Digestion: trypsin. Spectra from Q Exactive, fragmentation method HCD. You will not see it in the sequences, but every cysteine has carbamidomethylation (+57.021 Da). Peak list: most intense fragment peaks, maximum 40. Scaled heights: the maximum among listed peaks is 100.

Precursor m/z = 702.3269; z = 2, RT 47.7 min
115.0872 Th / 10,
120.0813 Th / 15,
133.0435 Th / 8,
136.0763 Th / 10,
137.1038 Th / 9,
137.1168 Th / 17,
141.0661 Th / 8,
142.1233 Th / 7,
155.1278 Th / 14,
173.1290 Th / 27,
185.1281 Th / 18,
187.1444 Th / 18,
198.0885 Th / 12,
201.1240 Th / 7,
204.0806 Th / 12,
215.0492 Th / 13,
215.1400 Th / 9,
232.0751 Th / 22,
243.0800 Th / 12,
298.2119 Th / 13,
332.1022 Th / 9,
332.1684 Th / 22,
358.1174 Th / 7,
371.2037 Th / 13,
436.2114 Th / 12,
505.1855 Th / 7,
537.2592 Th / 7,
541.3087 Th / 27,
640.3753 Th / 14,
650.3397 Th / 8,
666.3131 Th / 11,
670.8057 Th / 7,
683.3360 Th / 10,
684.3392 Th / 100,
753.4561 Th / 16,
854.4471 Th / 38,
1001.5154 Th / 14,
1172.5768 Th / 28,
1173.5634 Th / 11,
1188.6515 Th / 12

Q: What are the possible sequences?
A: ACGNFGIPCELR(+10.01) (very strong, 99%)

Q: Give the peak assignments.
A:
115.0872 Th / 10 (?),
120.0813 Th / 15 (F immonium),
133.0435 Th / 8 (C(cam) immonium),
136.0763 Th / 10 (?),
137.1038 Th / 9 (?),
137.1168 Th / 17 (?),
141.0661 Th / 8 (?),
142.1233 Th / 7 (?),
155.1278 Th / 14 (?),
173.1290 Th / 27 (?),
185.1281 Th / 18 (y1),
187.1444 Th / 18 (?),
198.0885 Th / 12 (?),
201.1240 Th / 7 (?),
204.0806 Th / 12 (a2),
215.0492 Th / 13 (?),
215.1400 Th / 9 (?),
232.0751 Th / 22 (b2),
243.0800 Th / 12 (?),
298.2119 Th / 13 (y2),
332.1022 Th / 9 (int(CGN)),
332.1684 Th / 22 (?),
358.1174 Th / 7 (?),
371.2037 Th / 13 (?),
436.2114 Th / 12 (?),
505.1855 Th / 7 (?),
537.2592 Th / 7 (?),
541.3087 Th / 27 (?),
640.3753 Th / 14 (?),
650.3397 Th / 8 (?),
666.3131 Th / 11 (?),
670.8057 Th / 7 (?),
683.3360 Th / 10 (?),
684.3392 Th / 100 (y5),
753.4561 Th / 16 (?),
854.4471 Th / 38 (y7),
1001.5154 Th / 14 (y8),
1172.5768 Th / 28 (y10),
1173.5634 Th / 11 (?),
1188.6515 Th / 12 (?)